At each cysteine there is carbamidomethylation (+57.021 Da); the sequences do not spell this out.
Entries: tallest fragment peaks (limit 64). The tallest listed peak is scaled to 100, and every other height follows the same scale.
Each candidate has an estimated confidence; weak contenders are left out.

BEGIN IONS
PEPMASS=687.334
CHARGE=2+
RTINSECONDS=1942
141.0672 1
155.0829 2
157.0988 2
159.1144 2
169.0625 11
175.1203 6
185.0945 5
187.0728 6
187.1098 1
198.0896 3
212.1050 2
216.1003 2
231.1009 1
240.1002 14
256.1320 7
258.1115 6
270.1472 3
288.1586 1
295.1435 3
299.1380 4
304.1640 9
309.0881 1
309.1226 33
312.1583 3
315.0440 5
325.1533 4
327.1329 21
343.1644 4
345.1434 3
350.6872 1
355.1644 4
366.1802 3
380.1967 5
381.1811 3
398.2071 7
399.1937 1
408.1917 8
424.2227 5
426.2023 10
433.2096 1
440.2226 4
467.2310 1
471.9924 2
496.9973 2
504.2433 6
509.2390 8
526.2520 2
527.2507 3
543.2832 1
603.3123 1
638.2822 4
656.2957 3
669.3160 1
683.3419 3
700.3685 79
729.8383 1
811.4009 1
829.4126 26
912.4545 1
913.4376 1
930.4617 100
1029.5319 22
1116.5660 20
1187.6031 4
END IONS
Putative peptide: [Acetyl]-SGASVTEPVAEER (0.99)
Molecular formula: C56H92N16O24
Monoisotopic mass: 1372.6470 Da
Intensity explained: 73%
Source protein: Tumor necrosis factor receptor superfamily member 8 (TNFRSF8, P28908)
Location: 449-461
Residues the ladder does not order: S1-G2
What each peak is: {"int. SV-CO": 159.1144, "b2-H2O+": 169.0625, "y1+": 175.1203, "b2+": 187.0728, "int. SV": 187.1098, "int. GAS-H2O": 198.0896, "int. GAS": 216.1003, "int. TE": 231.1009, "b3-H2O+": 240.1002, "b3+": 258.1115, "int. SVT-H2O": 270.1472, "int. SVT": 288.1586, "y2+": 304.1640, "b4-H2O+": 327.1329, "b4+": 345.1434, "y6++": 350.6872, "b5-H2O+": 426.2023, "y3+": 433.2096, "y4+": 504.2433, "int. PVAEE": 526.2520, "b6-H2O+": 527.2507, "y5+": 603.3123, "b7-H2O+": 656.2957, "y6-NH3+": 683.3419, "y6+": 700.3685, "y7-H2O+": 811.4009, "y7+": 829.4126, "y8-H2O+": 912.4545, "y8-NH3+": 913.4376, "y8+": 930.4617, "y9+": 1029.5319, "y10+": 1116.5660, "y11+": 1187.6031}

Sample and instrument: Sampled organism(s): Homo sapiens. Cleavage enzyme: trypsin. Acquired with HCD fragmentation.